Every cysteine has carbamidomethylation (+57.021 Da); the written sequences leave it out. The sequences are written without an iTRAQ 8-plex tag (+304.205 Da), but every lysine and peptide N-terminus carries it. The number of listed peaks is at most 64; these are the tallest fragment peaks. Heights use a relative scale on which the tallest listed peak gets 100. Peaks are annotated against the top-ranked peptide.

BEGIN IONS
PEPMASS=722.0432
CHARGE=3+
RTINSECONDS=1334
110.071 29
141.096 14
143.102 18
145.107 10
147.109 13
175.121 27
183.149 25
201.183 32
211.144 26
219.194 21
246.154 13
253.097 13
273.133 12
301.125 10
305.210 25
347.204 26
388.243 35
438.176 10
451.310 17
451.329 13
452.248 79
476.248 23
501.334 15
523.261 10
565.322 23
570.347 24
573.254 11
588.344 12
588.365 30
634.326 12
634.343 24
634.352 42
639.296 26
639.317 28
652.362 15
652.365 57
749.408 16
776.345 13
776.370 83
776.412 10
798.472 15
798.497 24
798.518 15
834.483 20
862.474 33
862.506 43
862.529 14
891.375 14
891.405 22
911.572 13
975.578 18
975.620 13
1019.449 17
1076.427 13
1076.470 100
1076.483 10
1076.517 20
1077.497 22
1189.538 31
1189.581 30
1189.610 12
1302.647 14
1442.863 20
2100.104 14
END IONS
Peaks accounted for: 175.121 -> y1 +R, 246.154 -> y2 +A, 347.204 -> y3 +T, 476.248 -> y4 +E, 639.317 -> y5 +Y, 776.370 -> y6 +H, 891.405 -> y7 +D, 1019.449 -> y8 +Q, 1076.470 -> y9 +G, 1189.581 -> y10 +L, 1302.647 -> y11 +I, 452.248 -> b1 +M[+15.9949], 565.322 -> b2 +L, 652.365 -> b3 +S, 749.408 -> b4 +P, 862.506 -> b5 +L, 975.578 -> b6 +I, 501.334 -> b2-CH4SO, 588.365 -> b3-CH4SO, 634.352 -> b3-H2O, 183.149 -> internal-PL-CO, 211.144 -> internal-PL, 438.176 -> internal-GQDH, 110.071 -> H immonium, 305.210 -> intact tag
Leading candidate: M[+15.9949]LSPLILGQDHYETAR
Assignment confidence: confident
Other possibilities: nothing close
PTMs: oxidation on M1
Calculated monoisotopic mass: 2163.1301 Da
Matched intensity: 55%
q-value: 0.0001
Order taken from the database: none

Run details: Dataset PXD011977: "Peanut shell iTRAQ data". Sample: Arachis hypogaea. Sample conditions: run type: fraction series; material: shell; extract: high-pH reversed-phase peptide fraction; itraq channels: mixed treatment conditions. Proteins were proteolysed with trypsin. Spectrometer: TripleTOF 5600.